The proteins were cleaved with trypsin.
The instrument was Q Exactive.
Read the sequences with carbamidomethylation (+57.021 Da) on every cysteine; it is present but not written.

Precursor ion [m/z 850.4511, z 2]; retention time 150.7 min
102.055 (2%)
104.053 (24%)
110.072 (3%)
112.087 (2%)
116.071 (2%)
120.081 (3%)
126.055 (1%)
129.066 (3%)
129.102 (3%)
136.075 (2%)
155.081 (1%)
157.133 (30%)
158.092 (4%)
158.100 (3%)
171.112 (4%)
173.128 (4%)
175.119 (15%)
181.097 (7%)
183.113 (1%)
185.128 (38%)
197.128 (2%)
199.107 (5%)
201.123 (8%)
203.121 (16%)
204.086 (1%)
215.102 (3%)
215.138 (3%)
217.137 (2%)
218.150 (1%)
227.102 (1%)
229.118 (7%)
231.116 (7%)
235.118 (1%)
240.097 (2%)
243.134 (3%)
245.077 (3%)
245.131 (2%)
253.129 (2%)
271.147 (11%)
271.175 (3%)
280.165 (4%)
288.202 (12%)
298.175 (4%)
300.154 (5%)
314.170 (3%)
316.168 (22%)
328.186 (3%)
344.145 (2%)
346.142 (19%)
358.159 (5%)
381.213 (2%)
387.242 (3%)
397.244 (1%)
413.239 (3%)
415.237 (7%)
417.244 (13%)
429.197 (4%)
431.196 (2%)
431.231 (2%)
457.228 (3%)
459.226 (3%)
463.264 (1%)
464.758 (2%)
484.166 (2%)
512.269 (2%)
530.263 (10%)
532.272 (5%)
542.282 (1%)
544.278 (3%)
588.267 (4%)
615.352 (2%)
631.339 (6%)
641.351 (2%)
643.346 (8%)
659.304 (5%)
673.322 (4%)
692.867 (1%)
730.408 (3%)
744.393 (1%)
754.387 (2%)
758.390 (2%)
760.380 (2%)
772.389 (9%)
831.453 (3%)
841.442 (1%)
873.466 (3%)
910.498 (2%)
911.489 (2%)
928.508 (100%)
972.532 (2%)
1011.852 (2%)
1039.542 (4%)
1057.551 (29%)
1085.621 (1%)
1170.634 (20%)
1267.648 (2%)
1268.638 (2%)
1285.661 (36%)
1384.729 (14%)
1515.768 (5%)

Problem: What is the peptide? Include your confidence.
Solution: AIMVDLEPTVVDEIR
How sure: confident, 99%

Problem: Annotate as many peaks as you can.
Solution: y8 928.51 | b2 185.13 | y11 1285.66 | a2 157.13 | y9 1057.55 | immonium M 104.05 | b3 316.17 | y10 1170.63 | int. MVD 346.14 | int. MV-CO 203.12 | y1 175.12 | y12 1384.73 | y3 417.24 | y2 288.20 | b5 530.26 | b7 772.39 | int. TV 201.12 | b6 643.35 | int. MV 231.12 | int. PT-H2O 181.10 | int. DL 229.12 | b4 415.24 | y5 631.34 | int. PT 199.11 | y13 1515.77 | int. DLE 358.16 | y4 532.27 | int. PTV-H2O 280.17 | int. PTV 298.18 | int. PT-CO 171.11 | y9-H2O 1039.54 | y1-NH3 158.09 | int. TV-CO 173.13 | int. LE 243.13 | int. VVD 314.17 | int. VD 215.10 | y2-NH3 271.18 | int. IMVD 459.23 | int. VDL 328.19 | y7 831.45 | int. VDLE 457.23 | y6 730.41 | int. DE 245.08 | int. LE-CO 215.14 | a4 387.24 | int. PTVVD 512.27 | y8^2 464.76 | y8-H2O 910.50 | y8-NH3 911.49 | immonium E 102.06 | int. IM 245.13 | a6 615.35 | y11-NH3 1268.64 | y13^2 758.39 | int. VDE 344.15 | int. IM-CO 217.14 | immonium R-NH3 112.09 | y11-H2O 1267.65 | int. TV-H2O 183.11 | int. EP 227.10 | int. PTVV 397.24 | a7 744.39 | precursor-H2O^2 841.44 | y12^2 692.87

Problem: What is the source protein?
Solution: Tubulin alpha chain (Bm2748, A0A4E9EU60), residues 64 to 78.

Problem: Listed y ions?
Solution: y1, y2, y3, y4, y5, y6, y7, y8, y9, y10, y11, y12 and y13.

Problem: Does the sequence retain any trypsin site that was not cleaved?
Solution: No missed sites.

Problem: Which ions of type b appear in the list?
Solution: b2, b3, b4, b5, b6 and b7.